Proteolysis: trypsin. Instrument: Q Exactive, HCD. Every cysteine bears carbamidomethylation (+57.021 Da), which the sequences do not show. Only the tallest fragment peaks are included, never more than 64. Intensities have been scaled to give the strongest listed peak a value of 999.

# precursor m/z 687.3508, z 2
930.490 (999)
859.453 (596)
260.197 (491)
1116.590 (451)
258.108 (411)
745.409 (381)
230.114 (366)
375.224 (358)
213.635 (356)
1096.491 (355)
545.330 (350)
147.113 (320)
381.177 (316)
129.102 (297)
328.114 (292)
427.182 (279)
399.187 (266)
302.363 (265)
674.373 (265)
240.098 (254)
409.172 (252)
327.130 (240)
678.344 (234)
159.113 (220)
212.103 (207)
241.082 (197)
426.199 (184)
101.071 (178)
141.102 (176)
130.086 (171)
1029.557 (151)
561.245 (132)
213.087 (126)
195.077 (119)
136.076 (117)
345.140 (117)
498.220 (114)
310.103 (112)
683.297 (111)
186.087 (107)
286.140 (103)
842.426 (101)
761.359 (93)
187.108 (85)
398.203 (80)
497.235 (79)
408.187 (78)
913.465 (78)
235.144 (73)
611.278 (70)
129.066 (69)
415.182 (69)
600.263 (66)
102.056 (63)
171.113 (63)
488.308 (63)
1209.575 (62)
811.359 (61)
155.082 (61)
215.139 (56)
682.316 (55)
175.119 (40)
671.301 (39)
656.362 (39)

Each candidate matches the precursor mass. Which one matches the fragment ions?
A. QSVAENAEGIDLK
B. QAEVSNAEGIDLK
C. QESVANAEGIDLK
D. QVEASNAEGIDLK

Which one? C, QESVANAEGIDLK. Ion matches (b and y): 8 for A, 8 for B, 13 for C and 8 for D.

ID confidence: 0.99
What each peak is: [(930.490, "y9"), (859.453, "y8"), (260.197, "y2"), (1116.590, "y11"), (258.108, "b2"), (745.409, "y7"), (230.114, "a2"), (375.224, "y3"), (1096.491, "b11-H2O"), (545.330, "y5"), (147.113, "y1"), (129.102, "y1-H2O"), (328.114, "b3-NH3"), (427.182, "b4-NH3"), (674.373, "y6"), (240.098, "b2-H2O"), (327.130, "b3-H2O"), (678.344, "p-H2O 2+"), (159.113, "int SV-CO"), (241.082, "b2-NH3"), (426.199, "b4-H2O"), (101.071, "a1"), (130.086, "y1-NH3"), (1029.557, "y10"), (345.140, "b3"), (498.220, "b5-NH3"), (683.297, "b7-NH3"), (186.087, "int AN"), (286.140, "int GID"), (842.426, "y8-NH3"), (187.108, "int SV"), (497.235, "b5-H2O"), (913.465, "y9-NH3"), (611.278, "b6-H2O"), (415.182, "int EGID"), (102.056, "immonium E"), (171.113, "int VA"), (488.308, "y4"), (1209.575, "b12-H2O"), (811.359, "b8-H2O"), (682.316, "b7-H2O"), (656.362, "y6-H2O")]